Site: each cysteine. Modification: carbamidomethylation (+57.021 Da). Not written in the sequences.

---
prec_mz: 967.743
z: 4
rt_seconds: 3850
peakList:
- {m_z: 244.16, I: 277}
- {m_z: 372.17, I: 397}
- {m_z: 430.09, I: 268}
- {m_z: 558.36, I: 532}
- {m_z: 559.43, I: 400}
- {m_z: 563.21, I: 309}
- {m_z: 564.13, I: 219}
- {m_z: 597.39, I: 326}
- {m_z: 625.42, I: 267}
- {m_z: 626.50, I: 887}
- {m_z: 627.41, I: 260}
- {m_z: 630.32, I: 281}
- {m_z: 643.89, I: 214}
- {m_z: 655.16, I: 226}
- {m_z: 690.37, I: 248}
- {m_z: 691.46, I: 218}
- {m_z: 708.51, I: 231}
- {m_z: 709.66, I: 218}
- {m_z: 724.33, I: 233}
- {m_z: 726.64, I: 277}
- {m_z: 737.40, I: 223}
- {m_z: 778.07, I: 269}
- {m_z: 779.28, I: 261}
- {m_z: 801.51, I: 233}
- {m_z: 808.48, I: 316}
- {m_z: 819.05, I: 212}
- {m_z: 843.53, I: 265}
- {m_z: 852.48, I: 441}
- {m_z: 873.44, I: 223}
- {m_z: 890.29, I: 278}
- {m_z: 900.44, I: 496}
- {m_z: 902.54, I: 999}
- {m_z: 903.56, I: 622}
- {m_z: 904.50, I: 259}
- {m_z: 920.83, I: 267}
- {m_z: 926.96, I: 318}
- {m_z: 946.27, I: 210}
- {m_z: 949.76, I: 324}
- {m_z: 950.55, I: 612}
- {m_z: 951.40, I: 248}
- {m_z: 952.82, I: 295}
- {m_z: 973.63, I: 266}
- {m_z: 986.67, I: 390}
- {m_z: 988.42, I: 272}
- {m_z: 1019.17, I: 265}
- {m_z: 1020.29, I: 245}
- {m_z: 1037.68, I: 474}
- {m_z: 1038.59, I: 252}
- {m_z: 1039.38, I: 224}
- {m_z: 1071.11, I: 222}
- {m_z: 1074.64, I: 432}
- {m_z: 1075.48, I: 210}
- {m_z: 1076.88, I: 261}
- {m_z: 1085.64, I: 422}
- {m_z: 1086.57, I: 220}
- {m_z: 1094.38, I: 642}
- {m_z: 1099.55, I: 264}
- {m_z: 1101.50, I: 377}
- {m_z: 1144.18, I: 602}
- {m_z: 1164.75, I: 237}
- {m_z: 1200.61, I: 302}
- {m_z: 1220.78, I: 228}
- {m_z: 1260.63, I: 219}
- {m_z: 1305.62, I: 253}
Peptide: (pyro)-QELNEPPKQSTSFLVLQEILESDGKGDPNKPSGFR (90%)
Mods: cyclisation to pyroglutamate on the N-terminus
Molecular formula: C170H267N45O58
Calculated monoisotopic mass: 3866.9327 Da
Explained intensity: 25%
Cleavages seen: 9 of 34
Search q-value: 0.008
Protein match: PDZ and LIM domain protein 1 (Pdlim1, O70400)
Protein positions: 202-236
Measured neutral mass: 3866.943 Da
Order not shown by the fragments: Q1-E5, P6-F13, L14-V15, E18-I19, L20-K25, G26-D27, P28-K30, P31-R35
Peak assignments: y8 902.54 | y20^2+ 1094.38 | y8 iso1 903.56 | y19^2+ 1037.68 | y16^2+ 852.48 | y10 1074.64 | b5 597.39 | y5 563.21 | y22^2+ 1200.61 | y18^2+ 973.63 | b12-NH3 or b23^2+ 1305.62 | y10 iso1 1075.48

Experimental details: Sample: Mus musculus. Cleavage enzyme: trypsin. Expect fragment mass errors of up to 0.5 m/z.